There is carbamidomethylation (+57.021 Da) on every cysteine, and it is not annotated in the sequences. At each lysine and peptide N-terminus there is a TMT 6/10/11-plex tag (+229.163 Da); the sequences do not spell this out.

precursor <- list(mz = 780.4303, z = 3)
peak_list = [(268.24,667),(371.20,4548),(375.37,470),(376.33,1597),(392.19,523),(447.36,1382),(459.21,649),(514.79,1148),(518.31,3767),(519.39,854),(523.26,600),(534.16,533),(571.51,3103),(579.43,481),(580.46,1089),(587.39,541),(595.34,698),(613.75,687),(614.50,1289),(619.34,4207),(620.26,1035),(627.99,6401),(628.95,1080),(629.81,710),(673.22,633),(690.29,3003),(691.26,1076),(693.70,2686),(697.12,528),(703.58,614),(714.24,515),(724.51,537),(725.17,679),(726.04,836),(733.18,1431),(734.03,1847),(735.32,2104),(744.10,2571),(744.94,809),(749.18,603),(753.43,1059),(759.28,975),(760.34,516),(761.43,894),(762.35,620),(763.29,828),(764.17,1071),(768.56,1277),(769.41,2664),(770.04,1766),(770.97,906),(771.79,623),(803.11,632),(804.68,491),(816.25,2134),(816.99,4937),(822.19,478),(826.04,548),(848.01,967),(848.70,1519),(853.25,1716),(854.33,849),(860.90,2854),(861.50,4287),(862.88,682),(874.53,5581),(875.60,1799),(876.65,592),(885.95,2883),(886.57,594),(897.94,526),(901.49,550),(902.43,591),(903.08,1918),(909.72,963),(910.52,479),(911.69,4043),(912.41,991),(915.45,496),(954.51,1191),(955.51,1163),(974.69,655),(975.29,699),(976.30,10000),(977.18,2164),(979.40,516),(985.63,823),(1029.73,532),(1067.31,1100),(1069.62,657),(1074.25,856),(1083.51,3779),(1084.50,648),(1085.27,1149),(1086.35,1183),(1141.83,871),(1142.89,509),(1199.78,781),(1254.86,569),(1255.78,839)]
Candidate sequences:
1. LASLM[Oxidation]IPGLLMTYATM[Oxidation]PVR - 99%
Modifications: oxidation on M5 and oxidation on M16
Chemical formula: C102[13C]4H180N23[15N]O28S3
Calculated mass: 2338.2666 Da
Precursor mass error: +1.1 ppm
Share of listed intensity explained: 44%
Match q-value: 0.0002
From protein: Uncharacterized protein (PAPYR_6968, A0ABQ8UDY3)
Position in protein: 126-144
Species: Paratrimastix pyriformis
Residues whose order the peaks leave open: L1-L4, P7-L9, P17-V18
Labelled peaks: y3+ = 371.20, y4+ = 518.31, y4+ isotope = 519.39, b9++ = 571.51, b4+ = 614.50, y5+ = 619.34, y5+ isotope = 620.26, b10++ = 627.99, y6+ = 690.29, y6+ isotope = 691.26, b11++ = 693.70, b12++ = 744.10, b5+ = 761.43, b14++ = 860.90, b6+ = 874.53, b6+ isotope = 875.60, b15++ = 911.69, b16-H2O++ = 976.30, b18-H2O++ = 1074.25, b18++ = 1083.51, b10+ = 1254.86

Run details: Organism of origin: Paratrimastix pyriformis. Sample conditions: material: cells; tmt channels: differential centrifugation subcellular fractions (LOPIT). Peptides were produced with trypsin as the protease. Acquisition: CID on Orbitrap Fusion. Fragment m/z values are accurate only to about 0.5.